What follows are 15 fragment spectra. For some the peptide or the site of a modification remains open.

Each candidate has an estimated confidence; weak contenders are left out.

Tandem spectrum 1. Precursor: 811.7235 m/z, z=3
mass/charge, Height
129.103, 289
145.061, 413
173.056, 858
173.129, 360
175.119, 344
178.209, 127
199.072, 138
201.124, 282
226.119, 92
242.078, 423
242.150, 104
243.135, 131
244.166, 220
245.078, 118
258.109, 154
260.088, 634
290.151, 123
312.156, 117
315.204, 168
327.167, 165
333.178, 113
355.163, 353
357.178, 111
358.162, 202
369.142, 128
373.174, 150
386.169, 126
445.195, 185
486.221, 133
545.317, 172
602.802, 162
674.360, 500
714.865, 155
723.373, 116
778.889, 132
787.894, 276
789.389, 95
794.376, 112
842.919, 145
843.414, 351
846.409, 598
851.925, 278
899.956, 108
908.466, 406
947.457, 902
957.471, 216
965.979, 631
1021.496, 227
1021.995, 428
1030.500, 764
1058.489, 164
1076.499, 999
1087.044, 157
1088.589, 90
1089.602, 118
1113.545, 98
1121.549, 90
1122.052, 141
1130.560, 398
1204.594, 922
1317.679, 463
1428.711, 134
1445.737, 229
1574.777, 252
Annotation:
m/z 145.061: GD-CO internal
m/z 173.056: GD internal
m/z 173.129: SL-CO internal
m/z 175.119: y1
m/z 201.124: SL internal
m/z 242.150: LQ internal
m/z 243.135: LE internal
m/z 245.078: ED internal
m/z 258.109: QE internal
m/z 357.178: DLQ internal
m/z 358.162: LED internal
m/z 386.169: QEQ internal
m/z 445.195: SLED internal
m/z 486.221: EDLQ internal
m/z 545.317: y4
m/z 602.802: y10^2
m/z 674.360: y5
m/z 714.865: y12-NH3^2
m/z 723.373: y12^2
m/z 778.889: y13-H2O^2
m/z 787.894: y13^2
m/z 789.389: y6
m/z 842.919: y14-H2O^2
m/z 843.414: y14-NH3^2
m/z 846.409: y7
m/z 851.925: y14^2
m/z 899.956: y15-NH3^2
m/z 908.466: y15^2
m/z 947.457: y8
m/z 957.471: y16-NH3^2
m/z 965.979: y16^2
m/z 1021.496: y17-H2O^2
m/z 1021.995: y17-NH3^2
m/z 1030.500: y17^2
m/z 1058.489: y9-H2O
m/z 1076.499: y9
m/z 1087.044: y18^2
m/z 1121.549: y19-H2O^2
m/z 1122.052: y19-NH3^2
m/z 1130.560: y19^2
m/z 1204.594: y10
m/z 1317.679: y11
m/z 1428.711: y12-NH3
m/z 1445.737: y12
m/z 1574.777: y13
Suggested sequence: [Acetyl]-ESLEDLQEQLKETGDENQKR isolated at M+2 (0.99)
PTMs: acetylation on the N-terminus | Calculated mass: 2430.1510 Da | Bonds covered: 17 of 19 | Residues whose order the peaks leave open: N17-K19

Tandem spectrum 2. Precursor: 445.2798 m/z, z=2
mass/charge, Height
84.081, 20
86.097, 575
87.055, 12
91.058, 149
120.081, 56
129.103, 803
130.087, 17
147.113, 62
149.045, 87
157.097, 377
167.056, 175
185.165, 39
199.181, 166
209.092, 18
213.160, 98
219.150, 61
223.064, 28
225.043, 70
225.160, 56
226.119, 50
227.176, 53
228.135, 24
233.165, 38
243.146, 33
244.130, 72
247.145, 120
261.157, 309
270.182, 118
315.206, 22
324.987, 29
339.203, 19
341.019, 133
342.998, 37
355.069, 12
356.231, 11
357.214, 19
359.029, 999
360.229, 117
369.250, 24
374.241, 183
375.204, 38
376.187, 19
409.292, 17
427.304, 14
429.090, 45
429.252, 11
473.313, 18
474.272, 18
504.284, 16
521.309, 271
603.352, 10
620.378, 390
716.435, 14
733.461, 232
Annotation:
m/z 84.081: Imm-K-NH3
m/z 86.097: Imm-L/I
m/z 87.055: Imm-N
m/z 120.081: Imm-F
m/z 129.103: y1-H2O
m/z 130.087: y1-NH3
m/z 147.113: y1
m/z 243.146: y2-H2O
m/z 244.130: y2-NH3
m/z 261.157: y2
m/z 356.231: y3-H2O
m/z 357.214: y3-NH3
m/z 360.229: IVF internal
m/z 374.241: y3
m/z 375.204: FLN internal
m/z 473.313: IVFL internal
m/z 474.272: VFLN internal
m/z 504.284: y4-NH3
m/z 521.309: y4
m/z 603.352: y5-NH3
m/z 620.378: y5
m/z 716.435: y6-NH3
m/z 733.461: y6
Suggested sequence: [Acetyl]-IIVFLNK isolated at M+1 (0.90)
PTMs: acetylation on the N-terminus | Calculated mass: 887.5480 Da | Bonds covered: 6 of 6 | Residues whose order the peaks leave open: none

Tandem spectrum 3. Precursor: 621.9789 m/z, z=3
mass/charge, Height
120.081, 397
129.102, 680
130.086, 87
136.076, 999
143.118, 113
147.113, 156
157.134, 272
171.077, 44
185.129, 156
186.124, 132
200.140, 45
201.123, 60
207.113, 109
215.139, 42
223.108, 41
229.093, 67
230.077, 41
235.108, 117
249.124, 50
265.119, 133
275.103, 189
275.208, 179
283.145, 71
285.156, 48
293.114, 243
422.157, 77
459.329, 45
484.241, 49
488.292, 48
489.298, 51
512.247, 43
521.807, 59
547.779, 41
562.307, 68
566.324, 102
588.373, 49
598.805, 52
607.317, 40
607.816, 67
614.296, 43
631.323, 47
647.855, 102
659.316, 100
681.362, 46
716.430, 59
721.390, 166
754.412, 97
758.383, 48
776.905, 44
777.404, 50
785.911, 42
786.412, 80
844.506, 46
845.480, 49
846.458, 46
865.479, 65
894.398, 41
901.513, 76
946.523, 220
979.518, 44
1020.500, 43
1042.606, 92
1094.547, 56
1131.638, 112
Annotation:
m/z 120.081: Imm-F
m/z 129.102: y1-H2O
m/z 130.086: y1-NH3
m/z 136.076: Imm-Y
m/z 147.113: y1
m/z 157.134: AI-CO internal
m/z 185.129: AI internal
m/z 186.124: GK internal
m/z 265.119: a2
m/z 275.103: b2-H2O
m/z 275.208: y2
m/z 293.114: b2
m/z 422.157: b3
m/z 459.329: y4
m/z 566.324: y10^2
m/z 588.373: y5
m/z 647.855: y11^2
m/z 716.430: y6
m/z 721.390: y12^2
m/z 776.905: y13-H2O^2
m/z 777.404: y13-NH3^2
m/z 785.911: y13^2
m/z 786.412: y13^2 13C
m/z 845.480: y7
m/z 946.523: y8
m/z 1131.638: y10
Suggested sequence: [Acetyl]-SYEFYGKTEQEAIKK isolated at M+1 (0.99)
PTMs: acetylation on the N-terminus | Calculated mass: 1861.9098 Da | Bonds covered: 11 of 14 | Residues whose order the peaks leave open: S1-Y2, G6-K7, A12-I13

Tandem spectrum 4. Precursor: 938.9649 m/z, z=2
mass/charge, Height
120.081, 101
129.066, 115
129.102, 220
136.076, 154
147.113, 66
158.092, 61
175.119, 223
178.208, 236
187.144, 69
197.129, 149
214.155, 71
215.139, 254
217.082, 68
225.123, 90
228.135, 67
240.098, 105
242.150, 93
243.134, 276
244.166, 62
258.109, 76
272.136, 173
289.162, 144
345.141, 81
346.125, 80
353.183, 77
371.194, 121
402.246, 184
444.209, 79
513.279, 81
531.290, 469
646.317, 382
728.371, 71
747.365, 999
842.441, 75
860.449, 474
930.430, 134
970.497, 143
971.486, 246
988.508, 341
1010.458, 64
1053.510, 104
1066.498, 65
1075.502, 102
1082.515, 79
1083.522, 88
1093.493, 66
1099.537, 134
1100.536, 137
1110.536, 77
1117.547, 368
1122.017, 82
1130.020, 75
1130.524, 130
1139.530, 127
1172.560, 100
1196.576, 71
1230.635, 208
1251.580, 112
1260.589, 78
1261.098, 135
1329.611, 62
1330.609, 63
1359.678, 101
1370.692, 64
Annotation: no assignments
Suggested sequence: none found

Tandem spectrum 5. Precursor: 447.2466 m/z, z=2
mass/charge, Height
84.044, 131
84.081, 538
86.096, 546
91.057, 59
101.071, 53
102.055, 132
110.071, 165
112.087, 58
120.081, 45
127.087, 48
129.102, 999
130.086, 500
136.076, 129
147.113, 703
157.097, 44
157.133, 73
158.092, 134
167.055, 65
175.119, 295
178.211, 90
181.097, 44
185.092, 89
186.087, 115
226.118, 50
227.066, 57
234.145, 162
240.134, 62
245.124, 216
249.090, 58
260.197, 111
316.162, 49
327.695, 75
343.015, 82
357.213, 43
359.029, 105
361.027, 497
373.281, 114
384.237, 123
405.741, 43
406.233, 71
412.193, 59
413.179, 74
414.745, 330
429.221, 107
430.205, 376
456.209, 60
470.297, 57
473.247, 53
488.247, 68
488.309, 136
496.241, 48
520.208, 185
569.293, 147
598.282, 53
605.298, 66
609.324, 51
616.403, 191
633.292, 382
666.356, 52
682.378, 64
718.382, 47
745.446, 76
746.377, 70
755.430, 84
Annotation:
m/z 84.044: Imm-E-H2O
m/z 84.081: Imm-K-NH3
m/z 86.096: Imm-L/I
m/z 102.055: Imm-E
m/z 129.102: y1-H2O
m/z 130.086: y1-NH3
m/z 147.113: y1
m/z 249.090: a2
m/z 260.197: y2
m/z 357.213: KDL internal
m/z 373.281: y3
m/z 414.745: parent-CH4SO^2
m/z 456.209: b4-CH4SO
m/z 470.297: y4-H2O
m/z 488.309: y4
m/z 520.208: b4
m/z 569.293: b5-CH4SO
m/z 605.298: a5
m/z 616.403: y5
m/z 633.292: b5
m/z 682.378: b6-CH4SO
m/z 718.382: a6
m/z 745.446: y6
m/z 746.377: b6
Suggested sequence: M[Oxidation]EKDLIK isolated at M+1 (0.99)
PTMs: oxidation on M1 | Calculated mass: 891.4736 Da | Bonds covered: 6 of 6 | Residues whose order the peaks leave open: none

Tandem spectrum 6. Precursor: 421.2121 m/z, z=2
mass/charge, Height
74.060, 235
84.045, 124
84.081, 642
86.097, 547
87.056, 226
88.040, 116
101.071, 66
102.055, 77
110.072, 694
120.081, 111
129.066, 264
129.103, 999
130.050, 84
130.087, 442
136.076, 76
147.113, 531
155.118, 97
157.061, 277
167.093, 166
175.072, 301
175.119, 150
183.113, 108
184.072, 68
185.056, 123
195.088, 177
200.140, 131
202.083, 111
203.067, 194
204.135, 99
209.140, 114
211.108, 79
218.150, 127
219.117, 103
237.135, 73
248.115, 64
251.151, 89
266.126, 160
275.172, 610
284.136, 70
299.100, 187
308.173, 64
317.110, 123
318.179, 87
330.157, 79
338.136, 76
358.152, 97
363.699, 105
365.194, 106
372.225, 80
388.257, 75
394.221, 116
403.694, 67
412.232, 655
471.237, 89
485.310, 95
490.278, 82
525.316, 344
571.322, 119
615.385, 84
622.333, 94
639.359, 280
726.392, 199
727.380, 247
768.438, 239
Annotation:
m/z 84.081: Imm-K-NH3
m/z 86.097: Imm-L/I
m/z 87.056: Imm-N
m/z 88.040: a1
m/z 101.071: GA-CO internal
m/z 110.072: Imm-H
m/z 129.066: GA internal
m/z 129.103: y1-H2O
m/z 130.087: y1-NH3
m/z 147.113: y1
m/z 167.093: HG-CO internal
m/z 175.072: a2
m/z 184.072: SN-H2O internal
m/z 185.056: b2-H2O
m/z 195.088: HG internal
m/z 200.140: y2-H2O
m/z 202.083: SN internal
m/z 203.067: b2
m/z 218.150: y2
m/z 251.151: LH internal
m/z 266.126: HGA internal
m/z 275.172: y3
m/z 299.100: b3-H2O
m/z 308.173: LHG internal
m/z 317.110: b3
m/z 363.699: y7^2
m/z 365.194: NLH internal
m/z 394.221: y4-H2O
m/z 412.232: y4
m/z 525.316: y5
m/z 622.333: y6-NH3
m/z 639.359: y6
m/z 726.392: y7
Suggested sequence: N[Deamidated]SNLHGAK (0.98)
PTMs: deamidation on N1 | Calculated mass: 840.4090 Da | Bonds covered: 7 of 7 | Residues whose order the peaks leave open: none

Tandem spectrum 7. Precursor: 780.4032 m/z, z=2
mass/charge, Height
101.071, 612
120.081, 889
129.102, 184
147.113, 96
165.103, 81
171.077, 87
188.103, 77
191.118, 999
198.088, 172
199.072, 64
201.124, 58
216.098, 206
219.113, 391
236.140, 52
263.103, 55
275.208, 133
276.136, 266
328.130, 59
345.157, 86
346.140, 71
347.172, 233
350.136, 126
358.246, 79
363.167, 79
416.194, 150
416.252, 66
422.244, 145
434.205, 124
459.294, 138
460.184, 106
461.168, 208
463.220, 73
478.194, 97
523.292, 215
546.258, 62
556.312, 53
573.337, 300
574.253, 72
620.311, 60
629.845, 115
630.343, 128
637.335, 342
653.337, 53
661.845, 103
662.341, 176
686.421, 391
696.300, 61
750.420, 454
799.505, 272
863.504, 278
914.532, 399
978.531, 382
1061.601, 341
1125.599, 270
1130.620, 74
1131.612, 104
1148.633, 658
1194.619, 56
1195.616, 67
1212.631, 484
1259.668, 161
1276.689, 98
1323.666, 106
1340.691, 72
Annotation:
m/z 101.071: Imm-Q
m/z 120.081: Imm-F
m/z 129.102: y1-H2O
m/z 147.113: y1
m/z 188.103: QS-CO internal
m/z 191.118: a2
m/z 198.088: QS-H2O internal
m/z 216.098: QS internal
m/z 219.113: b2
m/z 263.103: FD internal
m/z 275.208: y2
m/z 276.136: FQ internal
m/z 345.157: FQS-H2O internal
m/z 347.172: b3
m/z 350.136: SFD internal
m/z 358.246: y3-CH4SO
m/z 363.167: FQS internal
m/z 416.194: b4-H2O
m/z 422.244: y3
m/z 434.205: b4
m/z 459.294: y4-CH4SO
m/z 463.220: SFDI internal
m/z 478.194: QSFD internal
m/z 523.292: y4
m/z 573.337: y5-CH4SO
m/z 620.311: y5-NH3
m/z 637.335: y5
m/z 661.845: y11-H2O^2
m/z 662.341: y11-NH3^2
m/z 686.421: y6-CH4SO
m/z 696.300: b6
m/z 750.420: y6
m/z 799.505: y7-CH4SO
m/z 863.504: y7
m/z 914.532: y8-CH4SO
m/z 978.531: y8
m/z 1061.601: y9-CH4SO
m/z 1125.599: y9
m/z 1148.633: y10-CH4SO
m/z 1194.619: y10-H2O
m/z 1195.616: y10-NH3
m/z 1212.631: y10
m/z 1276.689: y11-CH4SO
m/z 1323.666: y11-NH3
m/z 1340.691: y11
Suggested sequence: AFQSFDILNTM[Oxidation]KK isolated at M+1 (0.99)
PTMs: oxidation on M11 | Calculated mass: 1557.7861 Da | Bonds covered: 11 of 12 | Residues whose order the peaks leave open: A1-F2

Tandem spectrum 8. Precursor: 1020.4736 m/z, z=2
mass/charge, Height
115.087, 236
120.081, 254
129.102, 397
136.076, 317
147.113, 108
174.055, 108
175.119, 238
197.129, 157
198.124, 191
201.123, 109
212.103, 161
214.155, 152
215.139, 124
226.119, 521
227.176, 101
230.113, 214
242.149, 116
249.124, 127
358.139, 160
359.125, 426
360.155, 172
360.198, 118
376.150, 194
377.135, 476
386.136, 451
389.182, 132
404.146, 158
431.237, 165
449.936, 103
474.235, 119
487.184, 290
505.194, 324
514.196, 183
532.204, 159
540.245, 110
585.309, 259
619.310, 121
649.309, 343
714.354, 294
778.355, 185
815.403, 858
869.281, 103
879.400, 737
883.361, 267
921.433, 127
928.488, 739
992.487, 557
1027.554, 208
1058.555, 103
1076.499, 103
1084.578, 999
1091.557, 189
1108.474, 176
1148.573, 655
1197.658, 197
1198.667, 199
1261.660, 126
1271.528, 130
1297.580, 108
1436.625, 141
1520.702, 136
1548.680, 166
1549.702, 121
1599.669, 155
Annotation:
m/z 175.119: y1
m/z 197.129: a2
m/z 360.198: y3
m/z 431.237: y4
m/z 585.309: y6-CH4SO
m/z 649.309: y6
m/z 714.354: y7-CH4SO
m/z 778.355: y7
m/z 815.403: y8-CH4SO
m/z 879.400: y8
m/z 928.488: y9-CH4SO
m/z 992.487: y9
m/z 1027.554: y10-CH4SO
m/z 1084.578: y11-CH4SO
m/z 1091.557: y10
m/z 1148.573: y11
m/z 1197.658: y12-CH4SO
m/z 1198.667: y12-CH4SO 13C
m/z 1261.660: y12
Suggested sequence: [Glu->pyro-Glu]-EIW[Oxidation]GS[Phospho]QLGVITEAM[Oxidation]ANAR (0.90)
PTMs: cyclisation to pyroglutamate on the N-terminus, oxidation on W3, phosphorylation on S5 and oxidation on M14 | Calculated mass: 2038.9183 Da | Bonds covered: 10 of 17 | Residues whose order the peaks leave open: E1-Q6, A13-M14, N16-A17

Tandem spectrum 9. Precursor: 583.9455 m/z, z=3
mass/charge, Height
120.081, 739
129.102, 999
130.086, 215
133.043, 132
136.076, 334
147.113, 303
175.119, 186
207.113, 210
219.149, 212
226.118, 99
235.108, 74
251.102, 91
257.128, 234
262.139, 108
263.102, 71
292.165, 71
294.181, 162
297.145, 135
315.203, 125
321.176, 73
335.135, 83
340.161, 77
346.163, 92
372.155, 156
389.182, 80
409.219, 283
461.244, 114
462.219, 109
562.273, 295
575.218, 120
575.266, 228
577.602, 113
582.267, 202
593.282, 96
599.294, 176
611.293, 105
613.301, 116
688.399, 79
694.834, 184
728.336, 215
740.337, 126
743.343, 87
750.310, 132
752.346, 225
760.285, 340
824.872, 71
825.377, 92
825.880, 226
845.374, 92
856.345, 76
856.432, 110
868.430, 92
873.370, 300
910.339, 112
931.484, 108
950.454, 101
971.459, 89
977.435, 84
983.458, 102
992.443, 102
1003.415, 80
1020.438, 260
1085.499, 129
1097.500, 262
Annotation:
m/z 120.081: Imm-F
m/z 136.076: Imm-Y
m/z 175.119: y1
m/z 219.149: a2
m/z 297.145: y4-H2O^2
m/z 409.219: y3
m/z 593.282: y4-H2O
m/z 611.293: y4
m/z 613.301: y9^2
m/z 694.834: y10^2
m/z 740.337: y5
m/z 743.343: y11-H2O^2
m/z 752.346: y11^2
m/z 825.880: y12^2
m/z 868.430: y6
m/z 983.458: y7
m/z 1097.500: y8
Suggested sequence: VFDYKNN[Deamidated]KEW[Oxidation]SFR (0.85) / VFDYKN[Deamidated]NKEW[Oxidation]SFR (0.15)
PTMs: deamidation on N7 and oxidation on W10 | Calculated mass: 1748.8158 Da | Bonds covered: 11 of 12 | Residues whose order the peaks leave open: S11-F12

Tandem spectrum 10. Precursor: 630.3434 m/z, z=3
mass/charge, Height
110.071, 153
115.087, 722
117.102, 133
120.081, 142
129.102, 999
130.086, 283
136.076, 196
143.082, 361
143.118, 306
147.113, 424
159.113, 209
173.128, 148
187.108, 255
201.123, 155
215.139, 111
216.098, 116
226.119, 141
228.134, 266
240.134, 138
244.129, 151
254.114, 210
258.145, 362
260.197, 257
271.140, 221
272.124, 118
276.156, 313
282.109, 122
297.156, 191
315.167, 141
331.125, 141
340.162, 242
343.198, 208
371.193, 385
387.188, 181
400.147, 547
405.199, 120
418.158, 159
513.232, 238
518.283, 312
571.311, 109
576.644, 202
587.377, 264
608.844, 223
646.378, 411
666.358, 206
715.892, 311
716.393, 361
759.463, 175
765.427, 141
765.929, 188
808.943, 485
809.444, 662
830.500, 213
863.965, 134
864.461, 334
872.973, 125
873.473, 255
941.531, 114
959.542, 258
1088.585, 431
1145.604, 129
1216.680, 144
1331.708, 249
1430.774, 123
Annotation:
m/z 129.102: y1-H2O
m/z 130.086: y1-NH3
m/z 147.113: y1
m/z 159.113: SV-CO internal
m/z 187.108: SV internal
m/z 216.098: QS internal
m/z 244.129: DK internal
m/z 258.145: y2-H2O
m/z 276.156: y2
m/z 297.156: QSV-H2O internal
m/z 315.167: QSV internal
m/z 343.198: VDK internal
m/z 387.188: y3-H2O
m/z 405.199: y3
m/z 518.283: y4
m/z 608.844: y10^2
m/z 646.378: y5
m/z 666.358: y11^2
m/z 715.892: y12^2
m/z 716.393: y12^2 13C
m/z 759.463: y6
m/z 765.427: y13^2
m/z 765.929: y13^2 13C
m/z 808.943: y14^2
m/z 809.444: y14^2 13C
m/z 830.500: y7
m/z 863.965: y15-H2O^2
m/z 864.461: y15-NH3^2
m/z 872.973: y15^2
m/z 873.473: y15^2 13C
m/z 941.531: y8-H2O
m/z 959.542: y8
m/z 1088.585: y9
m/z 1216.680: y10
m/z 1331.708: y11
m/z 1430.774: y12
Suggested sequence: [Acetyl]-VQSVVDKEEAIKLEEK isolated at M+3 (0.70) / [Acetyl]-VQ[Deamidated]SVVDKEEAIKLEEK isolated at M+2 (0.25)

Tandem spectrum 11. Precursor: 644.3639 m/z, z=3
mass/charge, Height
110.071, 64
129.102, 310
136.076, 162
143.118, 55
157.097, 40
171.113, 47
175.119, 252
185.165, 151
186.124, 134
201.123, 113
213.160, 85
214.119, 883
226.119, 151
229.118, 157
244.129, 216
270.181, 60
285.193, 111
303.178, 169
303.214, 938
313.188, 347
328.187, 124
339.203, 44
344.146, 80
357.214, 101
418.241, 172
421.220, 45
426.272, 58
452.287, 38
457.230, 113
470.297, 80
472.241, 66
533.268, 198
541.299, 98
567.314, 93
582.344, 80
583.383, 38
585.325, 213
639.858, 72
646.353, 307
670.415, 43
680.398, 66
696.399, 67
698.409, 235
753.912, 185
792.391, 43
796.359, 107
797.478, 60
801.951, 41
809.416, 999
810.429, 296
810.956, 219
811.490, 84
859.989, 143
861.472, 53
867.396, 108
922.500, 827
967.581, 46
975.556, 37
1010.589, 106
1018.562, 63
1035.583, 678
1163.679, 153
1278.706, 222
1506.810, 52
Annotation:
m/z 136.076: Imm-Y
m/z 175.119: y1
m/z 185.165: LV-CO internal
m/z 201.123: LD-CO internal
m/z 213.160: LV internal
m/z 229.118: LD internal
m/z 244.129: DK internal
m/z 303.214: y2
m/z 328.187: VLD internal
m/z 344.146: DID internal
m/z 357.214: IDK internal
m/z 418.241: y3
m/z 457.230: LDID internal
m/z 470.297: IDKL internal
m/z 472.241: DIDK internal
m/z 533.268: y4
m/z 582.344: y9^2
m/z 639.858: y10^2
m/z 646.353: y5
m/z 696.399: y11^2
m/z 753.912: y12^2
m/z 792.391: y6-NH3
m/z 809.416: y6
m/z 810.429: y6 13C
m/z 859.989: y14^2
m/z 922.500: y7
m/z 1018.562: y8-NH3
m/z 1035.583: y8
m/z 1163.679: y9
m/z 1278.706: y10
m/z 1506.810: y12
Suggested sequence: [Acetyl]-GLVLDIDKLIYLDDKR (0.99)
PTMs: acetylation on the N-terminus | Calculated mass: 1930.0775 Da | Bonds covered: 13 of 15 | Residues whose order the peaks leave open: G1-L2, V3-L4

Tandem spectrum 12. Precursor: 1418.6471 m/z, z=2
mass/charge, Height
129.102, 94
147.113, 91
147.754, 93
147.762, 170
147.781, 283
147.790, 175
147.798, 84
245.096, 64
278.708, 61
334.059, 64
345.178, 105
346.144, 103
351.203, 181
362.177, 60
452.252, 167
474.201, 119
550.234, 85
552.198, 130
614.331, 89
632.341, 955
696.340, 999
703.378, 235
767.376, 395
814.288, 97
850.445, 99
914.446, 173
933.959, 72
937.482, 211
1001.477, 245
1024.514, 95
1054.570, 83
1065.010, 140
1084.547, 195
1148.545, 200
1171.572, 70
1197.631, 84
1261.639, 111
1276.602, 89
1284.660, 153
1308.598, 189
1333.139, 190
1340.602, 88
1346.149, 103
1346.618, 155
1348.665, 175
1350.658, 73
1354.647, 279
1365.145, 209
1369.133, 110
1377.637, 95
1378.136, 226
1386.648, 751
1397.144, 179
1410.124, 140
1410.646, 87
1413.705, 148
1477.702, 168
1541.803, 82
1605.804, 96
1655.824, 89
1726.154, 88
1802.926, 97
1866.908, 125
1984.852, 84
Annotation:
m/z 129.102: y1-H2O
m/z 147.113: y1
m/z 345.178: KES internal
m/z 346.144: PM[Oxidation]T internal
m/z 351.203: y3
m/z 452.252: y4
m/z 550.234: PM[Oxidation]TGF internal
m/z 632.341: y6-CH4SO
m/z 696.340: y6
m/z 703.378: y7-CH4SO
m/z 767.376: y7
m/z 850.445: y8-CH4SO
m/z 914.446: y8
m/z 933.959: y16^2
m/z 937.482: y9-CH4SO
m/z 1001.477: y9
m/z 1065.010: y18^2
m/z 1084.547: y10-CH4SO
m/z 1148.545: y10
m/z 1197.631: y11-CH4SO
m/z 1261.639: y11
m/z 1284.660: y12-CH4SO
m/z 1308.598: y23-CH4SO^2
m/z 1340.602: y23^2
m/z 1348.665: y12
m/z 1413.705: y13-CH4SO
m/z 1477.702: y13
m/z 1541.803: y14-CH4SO
m/z 1605.804: y14
m/z 1655.824: y15-CH4SO
m/z 1802.926: y16-CH4SO
m/z 1866.908: y16
Suggested sequence: [Acetyl]-ISTM[Oxidation]TDFDFNKESLFSFAPM[Oxidation]TGFK isolated at M+1 (0.99)
PTMs: acetylation on the N-terminus, oxidation on M4 and oxidation on M20 | Calculated mass: 2834.2819 Da | Bonds covered: 15 of 23 | Residues whose order the peaks leave open: S2-D6, F7-D8, F9-N10, P19-M20, G22-F23

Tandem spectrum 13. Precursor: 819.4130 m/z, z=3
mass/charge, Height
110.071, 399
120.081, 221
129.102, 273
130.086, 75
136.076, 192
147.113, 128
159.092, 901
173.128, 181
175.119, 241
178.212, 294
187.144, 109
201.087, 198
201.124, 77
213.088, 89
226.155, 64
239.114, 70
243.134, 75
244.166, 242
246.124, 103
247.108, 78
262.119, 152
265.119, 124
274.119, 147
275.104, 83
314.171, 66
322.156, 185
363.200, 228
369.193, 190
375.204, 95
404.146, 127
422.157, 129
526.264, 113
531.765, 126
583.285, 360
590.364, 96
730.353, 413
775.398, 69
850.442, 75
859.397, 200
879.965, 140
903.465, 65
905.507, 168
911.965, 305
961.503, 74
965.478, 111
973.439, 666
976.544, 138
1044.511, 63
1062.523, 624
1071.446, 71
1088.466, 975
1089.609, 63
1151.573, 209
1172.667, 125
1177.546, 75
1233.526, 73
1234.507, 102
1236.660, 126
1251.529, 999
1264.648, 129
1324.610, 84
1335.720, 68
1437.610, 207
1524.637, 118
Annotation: no assignments
Suggested sequence: not identified

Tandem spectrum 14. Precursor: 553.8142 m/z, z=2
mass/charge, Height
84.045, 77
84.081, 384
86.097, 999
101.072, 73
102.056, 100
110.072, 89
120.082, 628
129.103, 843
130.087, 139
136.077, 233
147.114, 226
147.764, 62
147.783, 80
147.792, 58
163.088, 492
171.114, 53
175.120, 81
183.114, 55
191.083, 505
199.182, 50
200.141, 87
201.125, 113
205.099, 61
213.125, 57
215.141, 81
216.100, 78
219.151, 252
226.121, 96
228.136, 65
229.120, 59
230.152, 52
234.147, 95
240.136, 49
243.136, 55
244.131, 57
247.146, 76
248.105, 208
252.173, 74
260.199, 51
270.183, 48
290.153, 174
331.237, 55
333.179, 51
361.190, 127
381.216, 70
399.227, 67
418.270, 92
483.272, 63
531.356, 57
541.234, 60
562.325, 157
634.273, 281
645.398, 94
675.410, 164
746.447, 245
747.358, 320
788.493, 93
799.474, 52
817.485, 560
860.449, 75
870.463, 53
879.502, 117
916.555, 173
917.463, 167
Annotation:
m/z 84.081: Imm-K-NH3
m/z 86.097: Imm-L/I
m/z 120.082: Imm-F
m/z 129.103: y1-H2O
m/z 130.087: y1-NH3
m/z 147.114: y1
m/z 260.199: y2
m/z 331.237: y3
m/z 418.270: y4
m/z 531.356: y5
m/z 645.398: y6
m/z 746.447: y7
m/z 799.474: y8-H2O
m/z 817.485: y8
m/z 916.555: y9
Suggested sequence: [Acetyl]-FVATNISALK isolated at M+1 (0.90)
PTMs: acetylation on the N-terminus | Calculated mass: 1104.6179 Da | Bonds covered: 9 of 9 | Residues whose order the peaks leave open: none

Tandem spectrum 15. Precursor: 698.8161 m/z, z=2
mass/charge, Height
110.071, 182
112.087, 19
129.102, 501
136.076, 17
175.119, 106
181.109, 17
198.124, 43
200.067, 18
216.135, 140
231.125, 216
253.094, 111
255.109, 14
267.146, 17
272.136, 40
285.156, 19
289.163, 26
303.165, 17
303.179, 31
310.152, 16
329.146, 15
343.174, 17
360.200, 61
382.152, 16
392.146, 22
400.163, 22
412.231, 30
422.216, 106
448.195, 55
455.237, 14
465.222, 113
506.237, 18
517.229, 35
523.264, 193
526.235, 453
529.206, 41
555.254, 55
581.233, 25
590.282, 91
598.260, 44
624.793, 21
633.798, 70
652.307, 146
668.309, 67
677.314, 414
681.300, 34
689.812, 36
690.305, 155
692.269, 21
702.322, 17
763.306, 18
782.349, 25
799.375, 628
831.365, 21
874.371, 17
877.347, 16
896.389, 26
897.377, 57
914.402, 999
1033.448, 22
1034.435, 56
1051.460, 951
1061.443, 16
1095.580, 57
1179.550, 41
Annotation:
m/z 110.071: Imm-H
m/z 112.087: Imm-R-NH3
m/z 136.076: Imm-Y
m/z 175.119: y1
m/z 198.124: SK-H2O internal
m/z 216.135: SK internal
m/z 253.094: HD internal
m/z 272.136: y2-NH3
m/z 289.163: y2
m/z 343.174: y3-NH3
m/z 360.200: y3
m/z 392.146: DFE internal
m/z 400.163: HDF internal
m/z 506.237: y4-NH3
m/z 517.229: y8-H2O^2
m/z 523.264: y4
m/z 526.235: y8^2
m/z 529.206: HDFE internal
m/z 590.282: y9^2
m/z 624.793: y10-H2O^2
m/z 633.798: y10^2
m/z 652.307: y5
m/z 689.812: parent-NH3^2
m/z 690.305: parent-NH3^2 13C
m/z 782.349: y6-NH3
m/z 799.375: y6
m/z 896.389: y7-H2O
m/z 897.377: y7-NH3
m/z 914.402: y7
m/z 1033.448: y8-H2O
m/z 1034.435: y8-NH3
m/z 1051.460: y8
m/z 1179.550: y9
Suggested sequence: [Acetyl]-SSKHDFEYANR isolated at M+1 (0.99)
PTMs: acetylation on the N-terminus | Calculated mass: 1394.6215 Da | Bonds covered: 10 of 10 | Residues whose order the peaks leave open: none

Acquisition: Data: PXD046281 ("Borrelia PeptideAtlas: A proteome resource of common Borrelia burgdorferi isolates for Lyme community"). The analysed material came from Borreliella burgdorferi. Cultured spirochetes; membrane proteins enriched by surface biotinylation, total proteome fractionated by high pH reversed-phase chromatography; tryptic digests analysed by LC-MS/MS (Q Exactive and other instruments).